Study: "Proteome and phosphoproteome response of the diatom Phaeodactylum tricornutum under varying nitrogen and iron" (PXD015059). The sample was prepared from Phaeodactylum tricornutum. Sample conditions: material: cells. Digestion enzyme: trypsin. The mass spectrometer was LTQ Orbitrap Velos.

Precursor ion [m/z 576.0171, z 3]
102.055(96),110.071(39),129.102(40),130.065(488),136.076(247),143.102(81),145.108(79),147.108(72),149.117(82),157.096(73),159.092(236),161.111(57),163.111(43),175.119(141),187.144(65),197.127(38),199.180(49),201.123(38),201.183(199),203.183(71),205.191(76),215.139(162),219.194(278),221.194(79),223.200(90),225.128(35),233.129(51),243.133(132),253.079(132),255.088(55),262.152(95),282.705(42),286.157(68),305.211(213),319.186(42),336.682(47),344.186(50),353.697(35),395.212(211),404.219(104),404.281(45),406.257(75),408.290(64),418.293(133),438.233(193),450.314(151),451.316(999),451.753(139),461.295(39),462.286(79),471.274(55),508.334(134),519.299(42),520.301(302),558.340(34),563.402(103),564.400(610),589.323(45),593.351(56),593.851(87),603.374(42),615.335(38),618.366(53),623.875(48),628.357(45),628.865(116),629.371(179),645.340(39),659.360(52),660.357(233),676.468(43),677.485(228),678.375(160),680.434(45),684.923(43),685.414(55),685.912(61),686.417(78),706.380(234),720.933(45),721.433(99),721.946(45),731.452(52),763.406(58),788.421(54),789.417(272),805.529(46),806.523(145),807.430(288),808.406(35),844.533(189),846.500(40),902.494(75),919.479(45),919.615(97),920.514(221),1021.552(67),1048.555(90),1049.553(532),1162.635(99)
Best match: (itraq8)-TNWTLELLK(itraq8)
Estimated confidence: 0.99
Modified residues: an iTRAQ 8-plex tag on the N-terminus and an iTRAQ 8-plex tag on K9
Calculated monoisotopic mass: 1725.0286 Da
Error: +0.5 ppm
Bond coverage: 8 of 8
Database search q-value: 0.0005
Species: Phaeodactylum tricornutum
Neutral mass: 1725.029 Da
Peak annotations:
451.316  y1+
564.400  y2+
282.705  y2++
677.485  y3+
806.523  y4+
919.615  y5+
406.257  b1+
520.301  b2+
706.380  b3+
807.430  b4+
920.514  b5+
1049.553  b6+
1162.635  b7+
789.417  b4-H2O+
902.494  b5-H2O+
1021.552  a6+
102.055  E immonium
159.092  W immonium
305.211  whole tag